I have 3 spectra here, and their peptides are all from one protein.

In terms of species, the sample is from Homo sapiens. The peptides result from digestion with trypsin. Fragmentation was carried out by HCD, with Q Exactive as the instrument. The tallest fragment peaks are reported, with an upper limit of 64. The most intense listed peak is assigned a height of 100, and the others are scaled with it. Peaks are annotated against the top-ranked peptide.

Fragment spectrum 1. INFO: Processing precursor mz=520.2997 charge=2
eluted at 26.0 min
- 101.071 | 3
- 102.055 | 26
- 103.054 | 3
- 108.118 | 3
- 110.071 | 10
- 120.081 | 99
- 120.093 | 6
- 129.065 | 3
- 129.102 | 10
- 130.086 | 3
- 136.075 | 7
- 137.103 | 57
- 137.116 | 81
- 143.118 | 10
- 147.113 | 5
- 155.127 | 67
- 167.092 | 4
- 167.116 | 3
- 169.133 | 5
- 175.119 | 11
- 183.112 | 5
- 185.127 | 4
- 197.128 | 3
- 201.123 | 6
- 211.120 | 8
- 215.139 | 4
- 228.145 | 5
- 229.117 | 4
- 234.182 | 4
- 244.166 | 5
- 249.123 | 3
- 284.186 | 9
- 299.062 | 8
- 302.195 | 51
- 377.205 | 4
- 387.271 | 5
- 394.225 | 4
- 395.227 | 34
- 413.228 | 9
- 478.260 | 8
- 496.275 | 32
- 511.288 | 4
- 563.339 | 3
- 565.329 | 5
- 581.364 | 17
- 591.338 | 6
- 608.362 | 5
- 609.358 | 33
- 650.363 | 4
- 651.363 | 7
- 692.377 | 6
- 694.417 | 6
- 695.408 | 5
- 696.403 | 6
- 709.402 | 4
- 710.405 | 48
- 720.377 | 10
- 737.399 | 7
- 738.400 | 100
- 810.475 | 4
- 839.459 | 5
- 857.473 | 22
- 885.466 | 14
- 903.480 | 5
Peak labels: 155.127 y1 +K[Label:13C(6)15N(2)], 302.195 y2 +F, 395.227 b3 +R[Label:13C(6)15N(4)]LD, 496.275 b4 +T, 609.358 b5 +L, 738.400 b6 +E, 885.466 b7 +F, 137.116 y1-H2O, 284.186 y2-H2O, 413.228 y3-H2O, 478.260 b4-H2O, 581.364 a5, 710.405 a6, 857.473 a7, 511.288 precursor-H2O++, 197.128 int TL-H2O, 201.123 int LD-CO, 215.139 int TL, 229.117 int LD, 102.055 E immonium, 120.081 F immonium
ID: R[Label:13C(6)15N(4)]LDTLEFK[Label:13C(6)15N(2)]
Confidence: 99%

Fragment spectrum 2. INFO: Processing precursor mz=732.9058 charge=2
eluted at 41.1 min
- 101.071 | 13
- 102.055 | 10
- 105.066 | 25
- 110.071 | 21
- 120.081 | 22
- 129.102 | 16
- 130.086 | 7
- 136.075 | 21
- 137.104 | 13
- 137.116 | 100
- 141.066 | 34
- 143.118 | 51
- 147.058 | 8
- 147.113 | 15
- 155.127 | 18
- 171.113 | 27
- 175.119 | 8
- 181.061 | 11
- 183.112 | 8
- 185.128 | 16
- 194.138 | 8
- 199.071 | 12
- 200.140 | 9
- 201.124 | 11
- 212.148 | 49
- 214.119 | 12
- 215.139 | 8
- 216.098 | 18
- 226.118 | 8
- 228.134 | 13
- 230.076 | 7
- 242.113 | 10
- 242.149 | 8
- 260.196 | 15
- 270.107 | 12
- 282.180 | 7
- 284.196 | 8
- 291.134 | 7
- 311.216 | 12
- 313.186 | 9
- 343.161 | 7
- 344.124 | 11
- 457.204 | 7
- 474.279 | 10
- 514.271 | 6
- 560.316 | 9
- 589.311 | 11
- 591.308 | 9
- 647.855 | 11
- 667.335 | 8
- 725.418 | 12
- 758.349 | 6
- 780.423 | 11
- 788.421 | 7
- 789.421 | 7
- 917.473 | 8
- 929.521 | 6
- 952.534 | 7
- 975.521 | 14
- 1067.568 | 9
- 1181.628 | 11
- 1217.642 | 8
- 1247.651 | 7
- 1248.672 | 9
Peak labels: 155.127 y1 +K[Label:13C(6)15N(2)], 212.148 y2 +G, 311.216 y3 +V, 474.279 y4 +Y, 589.311 y5 +D, 725.418 y6 +K[Label:13C(6)15N(2)], 952.534 y8 +NI, 1067.568 y9 +D, 591.308 y10++ +N, 647.855 y11++ +L, 171.113 b2 +GI, 284.196 b3 +L, 137.116 y1-H2O, 194.138 y2-H2O, 143.118 a2, 343.161 int LND, 457.204 int LNDN, 514.271 int K[Label:13C(6)15N(2)]DYV, 136.075 Y immonium
ID: GILNDNIK[Label:13C(6)15N(2)]DYVGK[Label:13C(6)15N(2)]
Confidence: 99%

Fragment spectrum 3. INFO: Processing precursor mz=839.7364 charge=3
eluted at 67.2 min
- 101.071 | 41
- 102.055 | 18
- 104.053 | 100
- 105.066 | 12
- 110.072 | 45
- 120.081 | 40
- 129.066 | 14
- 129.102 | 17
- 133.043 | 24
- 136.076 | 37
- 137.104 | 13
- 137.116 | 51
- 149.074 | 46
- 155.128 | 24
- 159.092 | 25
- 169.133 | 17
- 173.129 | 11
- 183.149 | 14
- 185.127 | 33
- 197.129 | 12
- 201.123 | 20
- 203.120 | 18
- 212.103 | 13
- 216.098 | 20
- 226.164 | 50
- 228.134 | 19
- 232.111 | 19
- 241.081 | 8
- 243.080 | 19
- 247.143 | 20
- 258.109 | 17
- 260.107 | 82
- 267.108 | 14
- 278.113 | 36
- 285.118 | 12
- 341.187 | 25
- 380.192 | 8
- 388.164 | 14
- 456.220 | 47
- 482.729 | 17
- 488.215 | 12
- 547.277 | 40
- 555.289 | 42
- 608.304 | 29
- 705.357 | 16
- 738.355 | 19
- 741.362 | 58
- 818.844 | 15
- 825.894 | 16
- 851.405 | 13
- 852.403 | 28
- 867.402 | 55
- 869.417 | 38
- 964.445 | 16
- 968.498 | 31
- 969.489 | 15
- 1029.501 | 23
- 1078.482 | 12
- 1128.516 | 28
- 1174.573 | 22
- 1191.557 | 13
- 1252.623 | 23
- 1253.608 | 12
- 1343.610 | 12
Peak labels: 155.128 y1 +K[Label:13C(6)15N(2)], 226.164 y2 +A, 341.187 y3 +D, 456.220 y4 +D, 555.289 y5 +V, 741.362 y6 +W, 869.417 y7 +Q, 968.498 y8 +V, 1128.516 y9 +C[Carbamidomethyl], 1343.610 y11 +SQ, 825.894 y14++ +PPL, 260.107 b2 +MQ, 488.215 b4 +LD, 738.355 b6 +LH, 867.402 b7 +E, 964.445 b8 +P, 482.729 b8++, 1174.573 b10 +PL, 137.116 y1-H2O, 851.405 y7-H2O, 852.403 y7-NH3, 243.080 b2-NH3, 232.111 a2, 173.129 int LS-CO, 201.123 int LS, 216.098 int SQ, 228.134 int VQ, 267.108 int HE, 380.192 int LHE, 388.164 int QC[Carbamidomethyl]V, 101.071 Q immonium, 102.055 E immonium, 104.053 M immonium, 110.072 H immonium, 133.043 C(cam) immonium, 159.092 W immonium
ID: MQLDLHEPPLSQC[Carbamidomethyl]VQWVDDAK[Label:13C(6)15N(2)]
Confidence: 99%

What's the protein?
Lysine-specific demethylase RSBN1L (RSBN1L, Q6PCB5).

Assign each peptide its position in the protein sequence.
GILNDNIKDYVGK (294-306), RLDTLEFK (339-346), MQLDLHEPPLSQCVQWVDDAK (623-643).

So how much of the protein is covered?
42/846 residues (5%).